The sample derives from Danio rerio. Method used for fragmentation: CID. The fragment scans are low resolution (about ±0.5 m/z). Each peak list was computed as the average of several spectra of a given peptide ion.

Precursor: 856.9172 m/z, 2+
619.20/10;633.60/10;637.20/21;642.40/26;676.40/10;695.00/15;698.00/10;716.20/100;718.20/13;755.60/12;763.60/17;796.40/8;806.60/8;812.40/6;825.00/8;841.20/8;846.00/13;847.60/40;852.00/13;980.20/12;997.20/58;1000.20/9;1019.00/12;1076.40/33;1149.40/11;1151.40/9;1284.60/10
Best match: SVLEHAGTSDPIEAMR, highly likely, 90%
Formula: C71H117N21O26S
Calculated monoisotopic mass: 1711.8199 Da
Bonds covered: 3 of 15
Order taken from the database: S1-E4, H5-A6, G7-D10, P11-R16
Peak annotations:
y5 or b6-H2O: 619.20
b6: 637.20
b7-H2O: 676.40
y6: 716.20
precursor-H2O^2: 847.60
b10: 997.20
y10: 1076.40
y12: 1284.60